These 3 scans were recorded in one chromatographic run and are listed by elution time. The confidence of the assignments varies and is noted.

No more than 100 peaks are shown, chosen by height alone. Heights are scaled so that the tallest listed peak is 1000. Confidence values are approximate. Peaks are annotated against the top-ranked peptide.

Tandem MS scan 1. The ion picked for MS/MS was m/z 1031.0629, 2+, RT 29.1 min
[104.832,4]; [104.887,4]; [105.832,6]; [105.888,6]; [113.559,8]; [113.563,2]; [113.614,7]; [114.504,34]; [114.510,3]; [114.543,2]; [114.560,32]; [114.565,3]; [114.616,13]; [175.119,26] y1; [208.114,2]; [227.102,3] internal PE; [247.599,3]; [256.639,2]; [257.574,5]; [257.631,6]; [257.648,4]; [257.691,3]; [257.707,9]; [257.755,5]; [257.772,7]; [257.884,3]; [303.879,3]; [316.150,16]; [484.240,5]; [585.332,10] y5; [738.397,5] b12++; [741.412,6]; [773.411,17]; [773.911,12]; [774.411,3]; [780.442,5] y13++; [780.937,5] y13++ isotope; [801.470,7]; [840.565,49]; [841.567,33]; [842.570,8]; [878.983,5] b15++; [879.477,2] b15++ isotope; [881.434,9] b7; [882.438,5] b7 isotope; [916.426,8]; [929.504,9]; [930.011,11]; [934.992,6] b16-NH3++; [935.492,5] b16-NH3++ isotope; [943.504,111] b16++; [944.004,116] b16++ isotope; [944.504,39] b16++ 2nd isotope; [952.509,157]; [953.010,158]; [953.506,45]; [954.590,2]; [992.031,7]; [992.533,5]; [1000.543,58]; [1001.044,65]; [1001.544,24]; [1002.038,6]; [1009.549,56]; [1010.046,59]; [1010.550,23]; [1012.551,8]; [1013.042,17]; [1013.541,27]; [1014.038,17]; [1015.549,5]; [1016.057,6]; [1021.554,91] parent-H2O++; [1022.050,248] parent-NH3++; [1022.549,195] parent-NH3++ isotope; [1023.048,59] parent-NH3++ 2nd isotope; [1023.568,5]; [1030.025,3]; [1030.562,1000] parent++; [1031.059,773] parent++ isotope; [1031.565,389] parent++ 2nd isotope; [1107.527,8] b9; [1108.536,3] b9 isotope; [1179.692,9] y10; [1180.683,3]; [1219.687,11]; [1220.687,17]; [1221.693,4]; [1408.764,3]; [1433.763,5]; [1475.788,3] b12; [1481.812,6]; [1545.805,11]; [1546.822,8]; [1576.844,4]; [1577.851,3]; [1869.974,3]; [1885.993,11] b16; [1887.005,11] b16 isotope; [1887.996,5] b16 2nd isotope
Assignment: LWSNSHRPELVRPALER selected as M+1 (0.70); alternatively something else (0.30)

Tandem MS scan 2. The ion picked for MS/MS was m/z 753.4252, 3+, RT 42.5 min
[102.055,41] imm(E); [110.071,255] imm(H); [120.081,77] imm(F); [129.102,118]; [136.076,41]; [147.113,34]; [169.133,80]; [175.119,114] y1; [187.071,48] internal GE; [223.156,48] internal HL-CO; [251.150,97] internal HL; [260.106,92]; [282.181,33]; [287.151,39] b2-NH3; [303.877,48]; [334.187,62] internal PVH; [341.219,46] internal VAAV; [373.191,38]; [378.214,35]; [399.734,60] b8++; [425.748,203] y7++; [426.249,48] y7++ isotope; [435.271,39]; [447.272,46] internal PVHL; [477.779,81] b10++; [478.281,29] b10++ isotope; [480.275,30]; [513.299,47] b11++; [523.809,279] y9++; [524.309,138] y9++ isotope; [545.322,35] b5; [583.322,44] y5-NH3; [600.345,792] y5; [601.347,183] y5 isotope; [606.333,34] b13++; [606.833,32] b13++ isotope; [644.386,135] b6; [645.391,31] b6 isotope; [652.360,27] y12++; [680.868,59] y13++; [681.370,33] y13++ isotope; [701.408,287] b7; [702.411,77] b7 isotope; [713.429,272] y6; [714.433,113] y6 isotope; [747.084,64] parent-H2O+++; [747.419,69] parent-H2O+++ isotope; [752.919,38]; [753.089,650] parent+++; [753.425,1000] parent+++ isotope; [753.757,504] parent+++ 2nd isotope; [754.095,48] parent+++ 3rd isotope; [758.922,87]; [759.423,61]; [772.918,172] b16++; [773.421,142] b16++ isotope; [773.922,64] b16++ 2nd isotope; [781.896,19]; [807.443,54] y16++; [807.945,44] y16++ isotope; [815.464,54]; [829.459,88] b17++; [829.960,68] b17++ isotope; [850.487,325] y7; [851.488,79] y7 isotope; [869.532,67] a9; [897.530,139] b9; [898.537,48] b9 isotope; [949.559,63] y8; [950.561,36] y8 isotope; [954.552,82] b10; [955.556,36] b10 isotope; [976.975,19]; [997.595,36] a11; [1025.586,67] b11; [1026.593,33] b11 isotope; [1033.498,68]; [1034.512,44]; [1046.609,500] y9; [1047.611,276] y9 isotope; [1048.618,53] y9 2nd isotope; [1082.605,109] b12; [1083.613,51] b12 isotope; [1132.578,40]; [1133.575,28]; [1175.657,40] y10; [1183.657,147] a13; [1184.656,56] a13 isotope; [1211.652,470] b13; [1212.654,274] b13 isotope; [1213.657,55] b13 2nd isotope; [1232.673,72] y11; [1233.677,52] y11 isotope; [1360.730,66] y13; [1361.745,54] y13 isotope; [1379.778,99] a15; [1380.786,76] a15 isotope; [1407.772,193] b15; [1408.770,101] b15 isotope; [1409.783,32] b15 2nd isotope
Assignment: FRVAAVGPVGAGEPVHLPQTVR selected as M+1 (0.99)
Modifications: none
Backbone bonds with an ion: 14 of 21
Species: Homo sapiens
Order not shown by the fragments: F1-A5, P18-V21

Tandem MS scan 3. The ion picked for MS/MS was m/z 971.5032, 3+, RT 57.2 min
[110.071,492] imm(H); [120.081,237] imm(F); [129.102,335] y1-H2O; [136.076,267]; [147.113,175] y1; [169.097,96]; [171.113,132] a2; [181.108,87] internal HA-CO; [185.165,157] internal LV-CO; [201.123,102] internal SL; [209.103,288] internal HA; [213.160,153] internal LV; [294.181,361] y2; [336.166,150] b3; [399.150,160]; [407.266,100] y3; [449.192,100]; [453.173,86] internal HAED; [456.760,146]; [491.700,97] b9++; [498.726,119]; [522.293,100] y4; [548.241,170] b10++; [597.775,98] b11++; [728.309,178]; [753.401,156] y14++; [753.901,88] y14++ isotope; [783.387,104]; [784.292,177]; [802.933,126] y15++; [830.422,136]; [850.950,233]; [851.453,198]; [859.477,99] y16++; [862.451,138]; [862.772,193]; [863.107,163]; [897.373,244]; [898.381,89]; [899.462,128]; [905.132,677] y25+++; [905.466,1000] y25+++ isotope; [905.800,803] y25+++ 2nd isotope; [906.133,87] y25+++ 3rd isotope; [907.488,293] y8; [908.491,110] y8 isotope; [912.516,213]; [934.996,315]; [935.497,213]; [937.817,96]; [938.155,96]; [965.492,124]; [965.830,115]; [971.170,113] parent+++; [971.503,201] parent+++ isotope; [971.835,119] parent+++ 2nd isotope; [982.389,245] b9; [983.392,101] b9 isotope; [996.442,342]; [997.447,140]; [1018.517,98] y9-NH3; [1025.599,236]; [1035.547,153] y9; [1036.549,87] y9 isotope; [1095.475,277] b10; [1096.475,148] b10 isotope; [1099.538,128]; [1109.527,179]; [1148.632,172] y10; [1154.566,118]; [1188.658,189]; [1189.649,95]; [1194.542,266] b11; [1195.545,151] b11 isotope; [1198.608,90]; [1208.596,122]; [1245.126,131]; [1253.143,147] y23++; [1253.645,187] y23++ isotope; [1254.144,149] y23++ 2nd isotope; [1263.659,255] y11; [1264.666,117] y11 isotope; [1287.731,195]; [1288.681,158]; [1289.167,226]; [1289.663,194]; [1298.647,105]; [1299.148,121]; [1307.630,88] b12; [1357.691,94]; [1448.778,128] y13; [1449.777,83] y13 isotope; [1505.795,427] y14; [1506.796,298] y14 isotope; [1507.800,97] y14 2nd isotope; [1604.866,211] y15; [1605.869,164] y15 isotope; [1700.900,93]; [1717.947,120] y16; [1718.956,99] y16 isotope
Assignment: TPHAEDMAELVIVGGKDIQGSLQDIFK selected as M+1 (0.99)
Modifications: none
Backbone bonds with an ion: 17 of 26
Species: Homo sapiens
Order not shown by the fragments: T1-P2, E5-E9, G15-K16, G20-Q23

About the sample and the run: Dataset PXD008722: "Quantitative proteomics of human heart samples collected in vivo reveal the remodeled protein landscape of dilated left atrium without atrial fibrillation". Species sampled: Homo sapiens. The proteins underwent trypsin digestion. Instrument used: Q Exactive. Fragmentation used: HCD.